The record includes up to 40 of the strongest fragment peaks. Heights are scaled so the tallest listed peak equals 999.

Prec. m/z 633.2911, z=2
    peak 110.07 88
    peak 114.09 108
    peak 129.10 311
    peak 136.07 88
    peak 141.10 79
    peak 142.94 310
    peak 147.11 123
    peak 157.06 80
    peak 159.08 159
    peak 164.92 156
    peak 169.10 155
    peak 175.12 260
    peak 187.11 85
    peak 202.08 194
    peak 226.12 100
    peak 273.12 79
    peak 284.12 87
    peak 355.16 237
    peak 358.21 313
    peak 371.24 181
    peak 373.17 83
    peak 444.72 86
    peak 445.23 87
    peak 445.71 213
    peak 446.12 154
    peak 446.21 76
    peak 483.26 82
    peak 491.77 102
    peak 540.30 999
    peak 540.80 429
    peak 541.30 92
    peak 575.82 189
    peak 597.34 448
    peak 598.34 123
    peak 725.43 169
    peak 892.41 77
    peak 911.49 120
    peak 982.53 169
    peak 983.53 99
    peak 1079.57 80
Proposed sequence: WPANDGT[Phospho]RLR
How sure: firm, 98%
PTMs: phosphorylation on T7
Elemental formula: C51H81N18O18P
Calculated mass: 1264.5714 Da
Precursor mass error: -3.0 ppm
Matched intensity: 30%
Cleavages seen: 4 of 9
Residues the ladder does not order: N4-L9
Peak assignments:
- 157.06: y1-H2O
- 175.12: y1
- 284.12: b2
- 355.16: b3
- 540.30: y9++
- 911.49: y7
- 982.53: y8
- 983.53: y8 isotope
- 1079.57: y9

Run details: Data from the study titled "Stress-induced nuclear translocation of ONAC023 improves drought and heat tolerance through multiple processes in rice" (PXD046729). Species of origin: Oryza sativa. Sample details: strain: Zhonghua 11 (japonica); material: seedlings; extract: anti-FLAG immunoprecipitation, in-gel trypsin digest. Instrument for these spectra: LTQ Orbitrap Velos. Fragment tolerance: 0.5 m/z.